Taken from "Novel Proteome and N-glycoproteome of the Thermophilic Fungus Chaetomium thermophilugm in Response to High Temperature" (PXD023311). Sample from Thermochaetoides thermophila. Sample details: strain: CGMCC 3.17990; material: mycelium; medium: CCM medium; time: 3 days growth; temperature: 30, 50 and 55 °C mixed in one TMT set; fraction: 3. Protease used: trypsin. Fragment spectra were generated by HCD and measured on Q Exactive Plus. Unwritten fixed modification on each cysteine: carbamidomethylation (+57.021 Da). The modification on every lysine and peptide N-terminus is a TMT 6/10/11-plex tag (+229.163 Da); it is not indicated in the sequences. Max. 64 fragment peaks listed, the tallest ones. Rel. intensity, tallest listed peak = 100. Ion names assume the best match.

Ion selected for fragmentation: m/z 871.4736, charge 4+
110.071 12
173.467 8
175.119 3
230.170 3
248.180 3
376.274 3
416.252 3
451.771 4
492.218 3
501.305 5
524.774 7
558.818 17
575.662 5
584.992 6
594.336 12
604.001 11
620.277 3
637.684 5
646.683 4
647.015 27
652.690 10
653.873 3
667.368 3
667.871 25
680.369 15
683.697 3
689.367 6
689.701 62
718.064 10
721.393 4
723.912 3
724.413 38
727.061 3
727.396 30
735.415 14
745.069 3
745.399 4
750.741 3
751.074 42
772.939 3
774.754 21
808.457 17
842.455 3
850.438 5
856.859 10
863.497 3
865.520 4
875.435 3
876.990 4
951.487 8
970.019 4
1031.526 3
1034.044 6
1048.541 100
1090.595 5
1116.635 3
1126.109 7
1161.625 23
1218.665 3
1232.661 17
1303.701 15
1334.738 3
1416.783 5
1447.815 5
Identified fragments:
175.119 y1
735.415 y6
850.438 y7
951.487 y8
1048.541 y9
524.774 y9++
1161.625 y10
1232.661 y11
1303.701 y12
1416.783 y13
416.252 b3++
451.771 b4++
501.305 b5++
1116.635 b6
558.818 b6++
594.336 b7++
1334.738 b8
667.871 b8++
1447.815 b9
724.413 b9++
772.939 b10++
808.457 b11++
876.990 b12++
584.992 b12+++
604.001 b13+++
970.019 b14++
647.015 b14+++
1034.044 b15++
689.701 b15+++
1090.595 b16++
727.396 b16+++
1126.109 b17++
751.074 b17+++
774.754 b18+++
492.218 internal PAHGE
620.277 internal PAHGEQ
110.071 immonium H
230.170 intact tag
Best candidate: DKEAVDAFLPAHGEQLAAIPTDVNFVTR
Reliability: confident
Elemental formula: C151[13C]8H250N38[15N]2O47
Calculated monoisotopic mass: 3481.8611 Da
Precursor error: +1.2 ppm
Explained intensity: 82%
Bonds covered: 21 of 27
From protein: Nucleoporin NUP49 (NUP49, G0S4X2)
Position in protein: 265-292
Protein's organism: Chaetomium thermophilum
Neutral mass: 3481.865 Da
Order not fixed by the main ion series: D1-E3, V23-T27